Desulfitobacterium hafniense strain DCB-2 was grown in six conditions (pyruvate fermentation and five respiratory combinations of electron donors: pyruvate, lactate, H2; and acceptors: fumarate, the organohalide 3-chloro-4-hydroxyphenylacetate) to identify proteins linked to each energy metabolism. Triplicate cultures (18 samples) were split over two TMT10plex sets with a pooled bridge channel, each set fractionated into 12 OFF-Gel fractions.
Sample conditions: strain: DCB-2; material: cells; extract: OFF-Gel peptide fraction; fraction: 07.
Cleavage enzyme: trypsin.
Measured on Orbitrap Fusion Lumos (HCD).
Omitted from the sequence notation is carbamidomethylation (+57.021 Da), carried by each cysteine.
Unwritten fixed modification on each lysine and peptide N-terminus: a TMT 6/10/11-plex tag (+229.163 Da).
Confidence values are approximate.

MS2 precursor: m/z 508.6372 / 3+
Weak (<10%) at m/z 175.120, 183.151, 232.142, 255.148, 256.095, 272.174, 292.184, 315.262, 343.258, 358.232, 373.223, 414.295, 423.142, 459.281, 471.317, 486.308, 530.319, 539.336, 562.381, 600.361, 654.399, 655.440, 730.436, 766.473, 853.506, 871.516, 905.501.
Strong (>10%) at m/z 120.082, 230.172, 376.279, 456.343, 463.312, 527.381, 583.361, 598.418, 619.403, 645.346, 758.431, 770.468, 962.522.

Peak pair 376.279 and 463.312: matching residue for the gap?
Gap: 87.033 | Match: serine (S) | Residue mass: 87.032

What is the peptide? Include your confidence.
1. QTADIFGVSK - very strong, 99%

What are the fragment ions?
{"645.346": "b4", "463.312": "y2", "120.082": "immonium F", "758.431": "b5", "230.172": "whole tag", "619.403": "y4", "376.279": "y1", "962.522": "b7", "562.381": "y3", "358.232": "b1", "459.281": "b2", "530.319": "b3", "766.473": "y5", "905.501": "b6", "730.436": "a5"}

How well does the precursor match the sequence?
A theoretical m/z of 508.6326 puts the error at +9.0 ppm.

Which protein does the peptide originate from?
Sporulation transcriptional regulator SpoIIID (Dhaf_4764, B8FZ07), residues 25 to 34.